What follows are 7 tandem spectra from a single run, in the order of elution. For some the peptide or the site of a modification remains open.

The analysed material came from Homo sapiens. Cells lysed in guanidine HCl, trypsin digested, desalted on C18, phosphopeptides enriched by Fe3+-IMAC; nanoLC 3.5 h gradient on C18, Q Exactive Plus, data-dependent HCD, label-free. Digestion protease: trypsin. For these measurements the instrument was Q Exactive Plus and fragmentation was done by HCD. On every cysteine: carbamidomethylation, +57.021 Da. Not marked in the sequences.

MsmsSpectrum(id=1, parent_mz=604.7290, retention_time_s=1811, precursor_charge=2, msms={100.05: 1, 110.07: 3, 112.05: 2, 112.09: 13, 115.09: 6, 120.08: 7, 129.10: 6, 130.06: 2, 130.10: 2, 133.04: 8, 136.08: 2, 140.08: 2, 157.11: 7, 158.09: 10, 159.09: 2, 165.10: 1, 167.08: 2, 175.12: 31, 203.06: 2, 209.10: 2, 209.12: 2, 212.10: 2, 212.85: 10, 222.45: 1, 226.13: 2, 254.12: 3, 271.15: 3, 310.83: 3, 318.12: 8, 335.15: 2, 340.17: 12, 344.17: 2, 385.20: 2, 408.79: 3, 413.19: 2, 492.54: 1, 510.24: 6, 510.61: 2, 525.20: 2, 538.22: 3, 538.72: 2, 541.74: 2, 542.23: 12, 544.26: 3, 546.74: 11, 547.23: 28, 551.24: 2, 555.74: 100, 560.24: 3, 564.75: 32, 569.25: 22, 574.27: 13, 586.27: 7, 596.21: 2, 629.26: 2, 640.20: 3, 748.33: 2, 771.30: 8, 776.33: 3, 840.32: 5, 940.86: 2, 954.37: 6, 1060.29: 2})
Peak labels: 175.12: y1 | 335.15: y2 | 569.25: y4 | 771.30: y6 | 271.15: b2 | 640.20: b5 | 157.11: y1-H2O | 158.09: y1-NH3 | 318.12: y2-NH3 | 551.24: y4-H2O | 840.32: y7-H3PO4 | 954.37: y8-H3PO4 | 254.12: b2-NH3 | 340.17: b3-H3PO4 | 542.23: b5-H3PO4 | 629.26: b6-H3PO4 | 776.33: b7-H3PO4 | 555.74: precursor-H3PO4^2 | 596.21: precursor-NH3^2 | 112.09: imm. R-NH3 | 120.08: imm. F | 133.04: imm. C(cam)
Call: RNS(ph)SDSFCR, 0.99
Modified residues: phosphorylation on S3 | Error: -0.6 ppm | From protein: Tetratricopeptide repeat protein 14 (TTC14, Q96N46)

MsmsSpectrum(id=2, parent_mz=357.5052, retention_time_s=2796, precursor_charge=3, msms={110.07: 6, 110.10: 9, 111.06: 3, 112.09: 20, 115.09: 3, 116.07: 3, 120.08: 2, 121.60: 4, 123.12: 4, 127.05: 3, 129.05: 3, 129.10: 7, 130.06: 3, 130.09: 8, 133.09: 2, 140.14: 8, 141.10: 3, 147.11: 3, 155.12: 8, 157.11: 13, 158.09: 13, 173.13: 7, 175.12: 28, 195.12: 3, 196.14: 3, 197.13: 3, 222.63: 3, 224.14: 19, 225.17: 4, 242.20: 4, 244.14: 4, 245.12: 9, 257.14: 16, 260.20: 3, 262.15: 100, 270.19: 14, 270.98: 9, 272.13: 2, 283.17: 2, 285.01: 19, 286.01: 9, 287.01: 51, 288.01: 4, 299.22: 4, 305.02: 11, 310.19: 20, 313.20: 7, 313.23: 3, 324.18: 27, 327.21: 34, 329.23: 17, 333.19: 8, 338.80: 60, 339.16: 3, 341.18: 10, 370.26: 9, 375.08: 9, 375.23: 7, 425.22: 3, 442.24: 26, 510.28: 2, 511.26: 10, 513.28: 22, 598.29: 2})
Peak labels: 175.12: y1 | 262.15: y2 | 375.23: y3 | 270.19: b2 | 327.21: b3 | 442.24: b4 | 157.11: y1-H2O | 158.09: y1-NH3 | 244.14: y2-H2O | 245.12: y2-NH3 | 222.63: y4-H3PO4^2 | 310.19: b3-NH3 | 425.22: b4-NH3 | 511.26: b5-H2O | 598.29: b6-H3PO4 | 242.20: a2 | 299.22: a3 | 112.09: imm. R-NH3
Call: RLGDSS(ph)LSR, 0.60 or RLGDS(ph)SLSR, 0.40
From protein: Eukaryotic translation initiation factor 3 subunit A (EIF3A, Q14152)

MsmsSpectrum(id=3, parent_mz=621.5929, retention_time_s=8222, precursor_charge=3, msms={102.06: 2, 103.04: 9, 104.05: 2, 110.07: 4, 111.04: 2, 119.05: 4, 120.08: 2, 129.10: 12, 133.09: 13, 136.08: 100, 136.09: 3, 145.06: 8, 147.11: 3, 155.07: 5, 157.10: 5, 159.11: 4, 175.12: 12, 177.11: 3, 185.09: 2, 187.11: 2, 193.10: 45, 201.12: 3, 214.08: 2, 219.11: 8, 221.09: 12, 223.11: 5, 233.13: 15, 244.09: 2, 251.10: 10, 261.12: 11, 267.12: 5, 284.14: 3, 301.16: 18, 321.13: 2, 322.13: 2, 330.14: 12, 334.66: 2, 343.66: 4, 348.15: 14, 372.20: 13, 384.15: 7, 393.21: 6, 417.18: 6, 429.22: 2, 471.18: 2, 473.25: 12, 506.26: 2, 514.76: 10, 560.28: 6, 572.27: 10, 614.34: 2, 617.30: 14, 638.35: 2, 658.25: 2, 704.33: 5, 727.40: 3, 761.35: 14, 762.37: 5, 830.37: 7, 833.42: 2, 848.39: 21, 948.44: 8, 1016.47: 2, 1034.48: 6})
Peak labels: 175.12: y1 | 658.25: y6 | 221.09: b2 | 384.15: b3 | 471.18: b4 | 301.16: y3-H3PO4 | 372.20: y4-H3PO4 | 473.25: y5-H3PO4 | 560.28: y6-H3PO4 | 617.30: y7-H3PO4 | 704.33: y8-H3PO4 | 761.35: y9-H3PO4 | 848.39: y10-H3PO4 | 1034.48: y12-H3PO4 | 193.10: a2 | 145.06: SG internal | 157.10: SP-CO internal | 159.11: SV-CO internal | 185.09: SP internal | 187.11: SV internal | 223.11: YS-CO internal | 233.13: PY-CO internal | 251.10: YS internal | 261.12: PY internal | 330.14: YSP-H2O internal | 348.15: YSP internal | 136.08: imm. Y
Call: GYYSPYSVSGSGSTAGS(ph)R, 0.98
Modified residues: phosphorylation on S17 | Error: +2.6 ppm | From protein: Plectin (PLEC, Q15149)

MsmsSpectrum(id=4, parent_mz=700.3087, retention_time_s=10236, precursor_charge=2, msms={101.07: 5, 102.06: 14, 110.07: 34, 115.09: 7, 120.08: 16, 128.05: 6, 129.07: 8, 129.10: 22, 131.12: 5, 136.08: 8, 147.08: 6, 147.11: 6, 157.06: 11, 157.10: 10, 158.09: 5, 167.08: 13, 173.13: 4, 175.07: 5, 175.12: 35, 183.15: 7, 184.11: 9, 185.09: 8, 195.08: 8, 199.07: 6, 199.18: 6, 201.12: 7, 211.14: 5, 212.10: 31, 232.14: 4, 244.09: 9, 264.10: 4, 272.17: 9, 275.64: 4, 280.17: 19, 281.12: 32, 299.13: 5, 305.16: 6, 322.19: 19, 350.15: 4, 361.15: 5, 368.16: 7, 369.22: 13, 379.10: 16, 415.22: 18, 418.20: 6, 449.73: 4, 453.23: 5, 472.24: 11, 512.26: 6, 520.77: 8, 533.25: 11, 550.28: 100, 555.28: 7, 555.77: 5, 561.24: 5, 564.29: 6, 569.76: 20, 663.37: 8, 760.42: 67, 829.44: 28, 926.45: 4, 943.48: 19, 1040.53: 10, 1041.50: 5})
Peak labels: 175.12: y1 | 322.19: y2 | 453.23: y3 | 550.28: y4 | 663.37: y5 | 760.42: y6 | 569.76: y9^2 | 175.07: b2 | 158.09: y1-NH3 | 305.16: y2-NH3 | 533.25: y4-NH3 | 829.44: y7-H3PO4 | 415.22: y7-H3PO4^2 | 943.48: y8-H3PO4 | 472.24: y8-H3PO4^2 | 1040.53: y9-H3PO4 | 520.77: y9-H3PO4^2 | 561.24: y9-NH3^2 | 564.29: y10-H3PO4^2 | 157.06: b2-H2O | 244.09: b3-H2O | 147.08: a2 | 157.10: SP-CO internal | 167.08: SP-H2O internal | 183.15: PL-CO internal | 184.11: PN-CO internal | 185.09: SP internal | 211.14: PL internal | 212.10: PN internal | 281.12: SPN-H2O internal | 299.13: SPN internal | 379.10: PNS(ph) internal | 120.08: imm. F
Call: SSSPNS(ph)PLPMFR, 0.99
Modified residues: phosphorylation on S6 | Error: +1.8 ppm | From protein: C-myc promoter-binding protein (DENND4A, Q7Z401)

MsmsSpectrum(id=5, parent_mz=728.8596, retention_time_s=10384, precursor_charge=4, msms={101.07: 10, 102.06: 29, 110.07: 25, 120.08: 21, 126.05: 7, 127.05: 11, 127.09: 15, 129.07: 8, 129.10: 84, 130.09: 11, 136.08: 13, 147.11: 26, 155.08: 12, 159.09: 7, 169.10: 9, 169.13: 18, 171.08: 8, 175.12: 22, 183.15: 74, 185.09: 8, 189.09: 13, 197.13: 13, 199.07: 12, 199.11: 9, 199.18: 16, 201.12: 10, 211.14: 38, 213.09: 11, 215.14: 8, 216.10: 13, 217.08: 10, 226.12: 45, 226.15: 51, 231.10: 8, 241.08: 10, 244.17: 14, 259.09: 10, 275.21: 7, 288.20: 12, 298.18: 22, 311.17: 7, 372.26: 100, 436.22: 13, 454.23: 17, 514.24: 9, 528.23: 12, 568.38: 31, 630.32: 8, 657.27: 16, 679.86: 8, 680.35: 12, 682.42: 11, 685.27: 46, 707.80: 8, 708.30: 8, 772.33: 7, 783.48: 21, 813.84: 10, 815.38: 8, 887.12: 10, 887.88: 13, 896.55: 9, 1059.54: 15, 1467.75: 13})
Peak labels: 147.11: y1 | 275.21: y2 | 372.26: y3 | 568.38: y5 | 682.42: y6 | 783.48: y7 | 896.55: y8 | 1467.75: y13 | 1059.54: y19^2 | 708.30: b7 | 129.10: y1-H2O | 130.09: y1-NH3 | 127.05: b2-H3PO4 | 226.12: b3-H3PO4 | 298.18: PLS internal | 311.17: NPV internal | 102.06: imm. E | 110.07: imm. H | 120.08: imm. F
Call: GS(ph)VPLSSSPPATHFPDETEITNPVPKK, 0.40 or GSVPLSSS(ph)PPATHFPDETEITNPVPKK, 0.30 or GSVPLS(ph)SSPPATHFPDETEITNPVPKK, 0.10 or GSVPLSS(ph)SPPATHFPDETEITNPVPKK, 0.10
From protein: DNA topoisomerase 2-alpha (TOP2A, P11388)

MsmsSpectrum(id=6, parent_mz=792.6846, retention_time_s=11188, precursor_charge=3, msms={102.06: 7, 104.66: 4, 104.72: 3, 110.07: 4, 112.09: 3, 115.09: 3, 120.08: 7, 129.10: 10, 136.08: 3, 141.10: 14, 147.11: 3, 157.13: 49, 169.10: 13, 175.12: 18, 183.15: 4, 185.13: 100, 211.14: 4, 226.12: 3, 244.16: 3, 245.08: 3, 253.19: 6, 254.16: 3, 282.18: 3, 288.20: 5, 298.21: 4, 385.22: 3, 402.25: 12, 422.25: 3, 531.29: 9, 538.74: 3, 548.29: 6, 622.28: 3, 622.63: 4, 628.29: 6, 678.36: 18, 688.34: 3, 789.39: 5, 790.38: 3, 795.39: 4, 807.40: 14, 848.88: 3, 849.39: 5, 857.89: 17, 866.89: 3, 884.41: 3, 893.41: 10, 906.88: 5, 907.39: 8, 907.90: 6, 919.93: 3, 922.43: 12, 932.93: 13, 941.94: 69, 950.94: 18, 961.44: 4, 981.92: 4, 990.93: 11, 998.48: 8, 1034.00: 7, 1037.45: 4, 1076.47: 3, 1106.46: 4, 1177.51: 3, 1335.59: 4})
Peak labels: 175.12: y1 | 288.20: y2 | 402.25: y3 | 531.29: y4 | 678.36: y5 | 807.40: y6 | 922.43: y7 | 1037.45: y8 | 185.13: b2 | 298.21: b3 | 385.22: y3-NH3 | 789.39: y6-H2O | 790.38: y6-NH3 | 1106.46: y9-H3PO4 | 1177.51: y10-H3PO4 | 1335.59: y12-H3PO4 | 906.88: y16-H3PO4^2 | 990.93: y18-H3PO4^2 | 157.13: a2 | 141.10: PA-CO internal | 169.10: PA internal | 183.15: LP-CO internal | 211.14: LP internal | 245.08: DE internal | 254.16: PR internal | 282.18: ALP internal | 422.25: PAPR internal | 102.06: imm. E | 112.09: imm. R-NH3 | 120.08: imm. F | 907.39: y16-H3PO4^2 isotope
Call: IALPAPRGS(ph)GTAS(ph)DDEFENLR, 0.75 or IALPAPRGSGT(ph)AS(ph)DDEFENLR, 0.15
From protein: E3 ubiquitin-protein ligase HUWE1 (HUWE1, Q7Z6Z7)

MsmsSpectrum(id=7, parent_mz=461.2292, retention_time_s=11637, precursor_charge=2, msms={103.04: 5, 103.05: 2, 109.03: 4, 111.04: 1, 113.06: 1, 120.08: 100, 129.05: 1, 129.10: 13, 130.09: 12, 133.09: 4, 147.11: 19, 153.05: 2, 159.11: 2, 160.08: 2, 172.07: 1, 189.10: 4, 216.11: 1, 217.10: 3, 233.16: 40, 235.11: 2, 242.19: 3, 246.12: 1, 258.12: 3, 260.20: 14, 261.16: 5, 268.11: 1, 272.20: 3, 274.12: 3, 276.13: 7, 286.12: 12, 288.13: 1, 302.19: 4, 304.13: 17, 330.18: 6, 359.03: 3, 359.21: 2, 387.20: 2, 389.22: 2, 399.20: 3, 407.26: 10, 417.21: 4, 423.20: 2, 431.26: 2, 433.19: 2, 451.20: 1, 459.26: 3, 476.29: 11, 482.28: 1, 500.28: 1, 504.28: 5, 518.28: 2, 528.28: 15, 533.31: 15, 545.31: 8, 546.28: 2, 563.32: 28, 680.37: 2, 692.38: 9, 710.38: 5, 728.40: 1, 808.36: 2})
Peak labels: 147.11: y1 | 260.20: y2 | 407.26: y3 | 808.36: y6 | 261.16: b2 | 129.10: y1-H2O | 130.09: y1-NH3 | 242.19: y2-H2O | 476.29: y4-H3PO4 | 563.32: y5-H3PO4 | 710.38: y6-H3PO4 | 330.18: b3-H2O | 417.21: b4-H3PO4 | 233.16: a2 | 217.10: FS-H2O internal | 235.11: FS internal | 120.08: imm. F
Call: LFSS(ph)FLK, 0.60 or LFS(ph)SFLK, 0.40
From protein: Protein 4.1 (EPB41, P11171)